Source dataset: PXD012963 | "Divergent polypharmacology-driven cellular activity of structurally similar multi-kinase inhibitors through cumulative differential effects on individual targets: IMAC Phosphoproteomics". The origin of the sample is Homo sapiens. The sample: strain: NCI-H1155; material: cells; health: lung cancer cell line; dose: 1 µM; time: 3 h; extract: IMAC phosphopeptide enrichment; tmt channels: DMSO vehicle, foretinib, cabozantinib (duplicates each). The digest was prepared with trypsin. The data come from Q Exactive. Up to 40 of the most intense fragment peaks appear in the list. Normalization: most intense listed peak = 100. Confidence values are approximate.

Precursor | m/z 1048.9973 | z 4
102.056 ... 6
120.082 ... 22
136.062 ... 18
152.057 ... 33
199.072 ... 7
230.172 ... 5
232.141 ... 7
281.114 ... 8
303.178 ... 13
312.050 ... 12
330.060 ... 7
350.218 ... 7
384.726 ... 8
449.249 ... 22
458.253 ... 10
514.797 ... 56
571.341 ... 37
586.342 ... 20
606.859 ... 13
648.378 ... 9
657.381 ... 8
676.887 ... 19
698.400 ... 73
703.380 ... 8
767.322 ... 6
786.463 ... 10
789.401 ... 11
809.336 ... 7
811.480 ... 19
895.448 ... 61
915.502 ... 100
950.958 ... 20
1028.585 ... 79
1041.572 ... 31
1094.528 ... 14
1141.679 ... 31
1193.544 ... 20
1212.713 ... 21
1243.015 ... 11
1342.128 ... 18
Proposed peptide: [TMT6plex]-LQDISELLATGAGLS[Phospho]ES[Phospho]EAEPDGDHNITELPQAVAGR
Conf.: possible, 60%
Also possible: [TMT6plex]-LQDISELLAT[Phospho]GAGLSES[Phospho]EAEPDGDHNITELPQAVAGR (unlikely, 20%); [TMT6plex]-LQDISELLAT[Phospho]GAGLS[Phospho]ESEAEPDGDHNITELPQAVAGR (unlikely, 10%)
Protein's organism: Homo sapiens
Ions assigned, assuming the first: 102.06 E immonium, 230.17 whole tag, 232.14 y_2, 303.18 y_3, 586.34 b_3, 698.40 y_7, 703.38 y_13++, 786.46 b_5, 789.40 y_15++, 811.48 y_8, 895.45 y_17++, 915.50 b_6, 950.96 y_18-H2O++, 1028.59 b_7, 1041.57 y_10, 1094.53 y_21-H3PO4++, 1141.68 b_8, 1212.71 b_9